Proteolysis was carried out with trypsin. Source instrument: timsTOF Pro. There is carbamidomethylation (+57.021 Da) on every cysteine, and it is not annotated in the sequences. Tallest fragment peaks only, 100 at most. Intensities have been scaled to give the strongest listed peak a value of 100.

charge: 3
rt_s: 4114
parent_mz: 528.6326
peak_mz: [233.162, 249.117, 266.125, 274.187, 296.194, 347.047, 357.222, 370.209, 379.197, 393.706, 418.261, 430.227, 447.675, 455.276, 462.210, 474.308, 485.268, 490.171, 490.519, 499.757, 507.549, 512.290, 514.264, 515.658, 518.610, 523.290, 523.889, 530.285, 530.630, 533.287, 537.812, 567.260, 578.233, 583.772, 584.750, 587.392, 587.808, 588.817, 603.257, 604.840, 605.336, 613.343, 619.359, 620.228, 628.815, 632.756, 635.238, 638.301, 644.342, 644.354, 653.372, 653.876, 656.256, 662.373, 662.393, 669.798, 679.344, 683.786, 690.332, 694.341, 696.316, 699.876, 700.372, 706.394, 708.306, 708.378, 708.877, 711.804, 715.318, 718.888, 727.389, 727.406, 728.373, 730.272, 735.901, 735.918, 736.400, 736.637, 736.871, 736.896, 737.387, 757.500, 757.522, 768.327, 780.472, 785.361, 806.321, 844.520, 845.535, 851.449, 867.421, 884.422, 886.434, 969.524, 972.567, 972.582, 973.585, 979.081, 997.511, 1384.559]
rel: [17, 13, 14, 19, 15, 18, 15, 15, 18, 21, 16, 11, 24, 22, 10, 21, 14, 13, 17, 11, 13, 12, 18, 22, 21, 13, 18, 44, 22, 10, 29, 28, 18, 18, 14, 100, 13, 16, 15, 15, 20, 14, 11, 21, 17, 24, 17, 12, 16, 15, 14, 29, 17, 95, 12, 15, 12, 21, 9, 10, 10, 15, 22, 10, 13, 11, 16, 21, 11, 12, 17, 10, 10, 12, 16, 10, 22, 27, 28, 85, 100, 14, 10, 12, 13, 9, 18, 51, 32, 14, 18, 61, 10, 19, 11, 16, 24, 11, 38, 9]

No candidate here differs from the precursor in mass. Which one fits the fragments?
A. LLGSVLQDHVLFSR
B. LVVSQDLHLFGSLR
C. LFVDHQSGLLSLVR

It is C, LFVDHQSGLLSLVR.

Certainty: 99%
Fragment annotation:
ion	m/z
a2	233.162
y2	274.187
y4	474.308
y5	587.392
y12-H2O(2+)	653.372
y12(2+)	662.373
y13-NH3(2+)	727.389
y13(2+)	735.901
y13(2+) iso1	736.400
y7	757.500
y8	844.520
b8	884.422
y9	972.582
b9	997.511